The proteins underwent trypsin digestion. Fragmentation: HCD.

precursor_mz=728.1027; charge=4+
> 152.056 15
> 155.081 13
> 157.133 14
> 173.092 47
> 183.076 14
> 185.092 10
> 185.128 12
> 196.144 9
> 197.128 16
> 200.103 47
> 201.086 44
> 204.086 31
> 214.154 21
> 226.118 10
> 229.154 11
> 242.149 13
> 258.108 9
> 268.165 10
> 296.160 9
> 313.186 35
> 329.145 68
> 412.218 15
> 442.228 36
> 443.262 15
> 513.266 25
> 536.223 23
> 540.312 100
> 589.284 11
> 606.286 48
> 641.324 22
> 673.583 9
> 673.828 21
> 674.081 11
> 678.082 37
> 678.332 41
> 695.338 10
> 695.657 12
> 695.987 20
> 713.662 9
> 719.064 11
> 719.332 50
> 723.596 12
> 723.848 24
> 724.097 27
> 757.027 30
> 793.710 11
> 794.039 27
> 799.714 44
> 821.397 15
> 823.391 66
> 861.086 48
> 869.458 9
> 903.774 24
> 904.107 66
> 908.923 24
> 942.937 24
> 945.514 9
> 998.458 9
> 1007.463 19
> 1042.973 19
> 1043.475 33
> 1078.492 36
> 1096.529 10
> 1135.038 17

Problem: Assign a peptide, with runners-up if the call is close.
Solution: AEQLAQIAAENEEDEHSVNYKPPAQK
Probability correct: 99%

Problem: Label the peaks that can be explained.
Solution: [(157.133, "int(LA-CO)"), (173.092, "a2"), (183.076, "b2-H2O"), (185.128, "int(LA)"), (200.103, "int(AQ)"), (201.086, "b2"), (214.154, "int(QL-CO)"), (242.149, "int(QL)"), (258.108, "int(EQ)"), (313.186, "int(QLA)"), (329.145, "b3"), (442.228, "b4"), (443.262, "y4"), (513.266, "b5"), (540.312, "y5"), (641.324, "b6"), (678.082, "y24 4+"), (678.332, "y24 4+ iso1"), (695.657, "y18 3+"), (695.987, "y18 3+ iso1"), (719.332, "y19 3+"), (723.596, "precursor-H2O 4+"), (723.848, "precursor-NH3 4+"), (724.097, "precursor-NH3 4+ iso1"), (757.027, "y20 3+"), (799.714, "y21 3+"), (821.397, "y14 2+"), (823.391, "y22 3+"), (861.086, "y23 3+"), (903.774, "y24 3+"), (904.107, "y24 3+ iso1"), (942.937, "y16 2+"), (945.514, "y8"), (998.458, "y17-H2O 2+"), (1007.463, "y17 2+"), (1042.973, "y18 2+"), (1043.475, "y18 2+ iso1"), (1078.492, "y19 2+"), (1135.038, "y20 2+")]